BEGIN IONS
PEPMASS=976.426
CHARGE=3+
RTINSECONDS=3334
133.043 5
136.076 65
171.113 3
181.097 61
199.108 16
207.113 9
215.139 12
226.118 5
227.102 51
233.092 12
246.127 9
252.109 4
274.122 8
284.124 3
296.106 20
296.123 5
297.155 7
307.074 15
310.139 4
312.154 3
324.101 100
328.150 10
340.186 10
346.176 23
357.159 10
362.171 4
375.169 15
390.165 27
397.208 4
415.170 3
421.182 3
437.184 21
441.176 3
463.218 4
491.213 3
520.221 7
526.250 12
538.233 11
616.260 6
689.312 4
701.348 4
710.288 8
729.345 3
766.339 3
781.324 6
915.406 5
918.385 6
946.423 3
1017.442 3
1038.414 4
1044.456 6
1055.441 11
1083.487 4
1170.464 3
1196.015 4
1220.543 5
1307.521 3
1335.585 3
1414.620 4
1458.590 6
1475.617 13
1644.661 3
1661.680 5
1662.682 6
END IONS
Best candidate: YC[+57.0215]LTPEYPELGEPAHN[+0.9840]HHAHNYYN
Estimated probability: 99%
Close rivals: none found
Modified residues: carbamidomethylation on C2 and deamidation on N16
Elemental formula: C131H175N35O41S
Monoisotopic mass: 2926.2405 Da
Source protein: Calponin-1 (CNN1, P51911)
Residues whose order the peaks leave open: Y1-C2, P5-L10, G11-E12, P13-A14, H20-Y22, Y23-N24
Identified fragments:
133.04  imm. C(cam)
136.08  imm. Y
171.11  LG internal
181.10  TP-H2O internal
199.11  TP internal
215.14  LT internal
227.10  PE internal
246.13  C[+57.0215]L-CO internal
252.11  HN internal
274.12  C[+57.0215]L internal
284.12  GEP internal
296.11  a2+
296.12  y2+
310.14  TPE-H2O internal
324.10  b2+
328.15  TPE internal
340.19  PEL internal
357.16  C[+57.0215]LT-H2O internal
375.17  C[+57.0215]LT internal
390.17  PEY internal
397.21  PELG internal
415.17  HNY internal
421.18  PAHN[+0.9840] internal
437.18  b3+
441.18  y3-H2O+
491.21  TPEY internal
520.22  b4-H2O+
526.25  PELGE internal
538.23  b4+
616.26  PEYPE internal
710.29  y5+
729.35  PEYPEL internal
781.32  y6+
918.39  y7+
1038.41  y8-NH3+
1055.44  y8+
1170.46  y9+
1307.52  y10+
1458.59  y12-NH3+
1475.62  y12+
1644.66  y14-NH3+
1661.68  y14+
1662.68  y14+ isotope

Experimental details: The sample derives from Homo sapiens. Experimental condition: clinical group: histologically normal; time: adult; material: rectum; extract: basic reversed-phase peptide fractionation; method: basic reversed-phase fractionation, LTQ Orbitrap Elite; fraction: 04. Fragmented using HCD.